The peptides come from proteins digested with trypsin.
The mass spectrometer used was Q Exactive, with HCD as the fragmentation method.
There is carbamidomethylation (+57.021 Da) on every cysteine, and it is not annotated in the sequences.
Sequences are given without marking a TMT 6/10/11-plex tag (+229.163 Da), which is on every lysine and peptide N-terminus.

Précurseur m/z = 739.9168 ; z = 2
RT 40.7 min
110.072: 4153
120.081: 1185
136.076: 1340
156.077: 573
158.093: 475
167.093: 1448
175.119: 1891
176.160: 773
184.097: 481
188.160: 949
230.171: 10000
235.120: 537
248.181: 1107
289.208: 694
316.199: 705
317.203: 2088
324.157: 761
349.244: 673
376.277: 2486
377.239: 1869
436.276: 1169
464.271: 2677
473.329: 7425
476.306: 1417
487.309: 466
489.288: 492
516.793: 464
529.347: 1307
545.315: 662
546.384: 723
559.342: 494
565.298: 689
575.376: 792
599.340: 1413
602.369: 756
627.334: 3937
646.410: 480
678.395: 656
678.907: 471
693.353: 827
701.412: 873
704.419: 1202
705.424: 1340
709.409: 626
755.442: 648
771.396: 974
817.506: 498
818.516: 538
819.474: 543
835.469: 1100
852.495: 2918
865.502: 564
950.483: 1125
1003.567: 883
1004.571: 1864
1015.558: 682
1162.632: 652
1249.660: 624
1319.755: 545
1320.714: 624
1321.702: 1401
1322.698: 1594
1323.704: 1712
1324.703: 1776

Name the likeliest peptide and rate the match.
{"SFYPPELQLR": "99%"}

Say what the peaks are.
120.081 [immonium F] | 136.076 [immonium Y] | 158.093 [y(1)-17] | 175.119 [y(1)] | 230.171 [tag ion] | 289.208 [a(1)] | 317.203 [b(1)] | 324.157 [int(PPE)] | 436.276 [a(2)] | 464.271 [b(2)] | 529.347 [y(4)] | 565.298 [int(PPELQ)] | 599.340 [a(3)] | 627.334 [b(3)] | 755.442 [y(6)] | 835.469 [y(7)-17] | 852.495 [y(7)] | 950.483 [b(6)] | 1015.558 [y(8)] | 1162.632 [y(9)]